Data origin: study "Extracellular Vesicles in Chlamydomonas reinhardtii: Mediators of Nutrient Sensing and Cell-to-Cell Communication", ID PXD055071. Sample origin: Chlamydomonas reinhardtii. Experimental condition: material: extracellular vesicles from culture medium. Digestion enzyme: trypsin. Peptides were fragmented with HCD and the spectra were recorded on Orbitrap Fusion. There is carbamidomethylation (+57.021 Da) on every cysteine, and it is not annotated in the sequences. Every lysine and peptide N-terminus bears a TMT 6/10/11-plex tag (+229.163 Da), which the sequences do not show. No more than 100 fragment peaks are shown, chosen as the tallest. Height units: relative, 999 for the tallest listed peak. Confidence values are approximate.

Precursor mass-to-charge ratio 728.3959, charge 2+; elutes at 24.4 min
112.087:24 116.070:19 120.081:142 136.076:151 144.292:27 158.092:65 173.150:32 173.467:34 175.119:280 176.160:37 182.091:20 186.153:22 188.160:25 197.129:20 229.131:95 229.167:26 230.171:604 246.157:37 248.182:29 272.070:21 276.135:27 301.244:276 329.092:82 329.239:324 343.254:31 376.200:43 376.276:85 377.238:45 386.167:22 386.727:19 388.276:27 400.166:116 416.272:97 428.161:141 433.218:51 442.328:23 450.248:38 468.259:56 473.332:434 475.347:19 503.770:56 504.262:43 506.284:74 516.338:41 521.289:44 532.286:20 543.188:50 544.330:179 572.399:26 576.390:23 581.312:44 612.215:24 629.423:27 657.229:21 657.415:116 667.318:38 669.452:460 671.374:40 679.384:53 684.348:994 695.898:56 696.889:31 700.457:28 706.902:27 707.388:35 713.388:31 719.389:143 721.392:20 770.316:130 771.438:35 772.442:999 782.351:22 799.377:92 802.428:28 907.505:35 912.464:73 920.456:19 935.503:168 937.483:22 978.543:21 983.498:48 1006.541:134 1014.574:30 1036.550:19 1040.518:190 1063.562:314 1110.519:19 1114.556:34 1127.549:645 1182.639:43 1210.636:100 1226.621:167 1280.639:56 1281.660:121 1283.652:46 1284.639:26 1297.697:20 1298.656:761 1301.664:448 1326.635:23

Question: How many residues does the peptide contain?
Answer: 12 residues.

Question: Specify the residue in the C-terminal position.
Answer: R = arginine.

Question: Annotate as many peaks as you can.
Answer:
| m/z | ion |
|---|---|
| 175.12 | y1 |
| 246.16 | y2 |
| 450.25 | y4 |
| 521.29 | y5 |
| 684.35 | y6 |
| 799.38 | y7 |
| 912.46 | y8 |
| 983.50 | y9 |
| 1040.52 | y10 |
| 1127.55 | y11 |
| 329.24 | b1 |
| 416.27 | b2 |
| 544.33 | b4 |
| 657.42 | b5 |
| 772.44 | b6 |
| 935.50 | b7 |
| 1006.54 | b8 |
| 1063.56 | b9 |
| 1210.64 | b10 |
| 1281.66 | b11 |
| 158.09 | y1-17 |
| 229.13 | y2-17 |
| 376.20 | y3-17 |
| 433.22 | y4-17 |
| 504.26 | y5-17 |
| 667.32 | y6-17 |
| 782.35 | y7-17 |
| 1110.52 | y11-17 |
| 301.24 | a1 |
| 388.28 | a2 |
| 516.34 | a4 |
| 629.42 | a5 |
| 907.51 | a7 |
| 978.54 | a8 |
| 1182.64 | a10 |
| 719.39 | precursor-18^2 |
| 276.14 | int AGF |
| 112.09 | Imm-R-17 |
| 120.08 | Imm-F |
| 136.08 | Imm-Y |
| 230.17 | tag ion |

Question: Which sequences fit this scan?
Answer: VSGALDYAGFAR [99%]